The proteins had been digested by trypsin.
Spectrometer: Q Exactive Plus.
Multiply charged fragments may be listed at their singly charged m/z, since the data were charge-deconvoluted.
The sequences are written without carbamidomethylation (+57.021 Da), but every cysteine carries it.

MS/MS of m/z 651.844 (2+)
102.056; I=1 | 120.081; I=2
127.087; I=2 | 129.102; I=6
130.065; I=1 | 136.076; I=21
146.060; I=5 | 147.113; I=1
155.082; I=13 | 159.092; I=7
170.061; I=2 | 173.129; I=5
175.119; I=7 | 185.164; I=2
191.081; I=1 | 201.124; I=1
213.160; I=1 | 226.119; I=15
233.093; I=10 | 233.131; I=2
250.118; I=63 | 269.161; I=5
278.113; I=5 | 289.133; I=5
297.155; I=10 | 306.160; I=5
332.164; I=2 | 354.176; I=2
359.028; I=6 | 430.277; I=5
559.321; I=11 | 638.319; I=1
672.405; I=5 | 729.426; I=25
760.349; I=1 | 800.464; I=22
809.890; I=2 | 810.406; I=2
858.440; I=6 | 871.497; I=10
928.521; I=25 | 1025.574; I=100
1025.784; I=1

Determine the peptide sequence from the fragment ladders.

Precursor: m/z 651.844; charge: 2+; neutral mass: 1301.673 Da.

y series, reading in from the C-terminus, initial value water plus a proton (19.018):
y1 175.119: +156.101 = R
y? 430.277: +255.158 = a gap consistent with R + V
y? 559.321: +129.044 = E
y? 672.405: +113.084 = L/I
y? 729.426: +57.021 = G
y? 800.464: +71.038 = A
y? 871.497: +71.033 = A
y? 928.521: +57.024 = G
y? 1025.574: +97.053 = P
Remainder from the last y ion to MH+: 277.11 = a gap consistent with N + Y

That gives [gap 277.11]PGAAGLE[gap 255.158]R; these steps do not settle the rest. L is written for L/I.

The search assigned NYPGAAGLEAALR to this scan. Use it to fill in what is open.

The gap of 277.11 is NY, calculated 277.106.
The gap of 255.158 is AAL, calculated 255.158.
Total: 1301.673 Da calculated, 1301.673 Da from the precursor.

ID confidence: very high
Assigned peaks:
- y(11), 1025.574
- a(2), 250.118
- y(10), 928.521
- y(7), 729.426
- y(8), 800.464
- Imm-Y, 136.076
- internal PGA, 226.119
- internal PG, 155.082
- y(5), 559.321
- internal PGAA, 297.155
- y(9), 871.497
- y(1), 175.119
- y(6), 672.405
- y(4), 430.277
- b(2), 278.113
- internal PG-CO, 127.087
- internal PGAAG, 354.176
- Imm-E, 102.056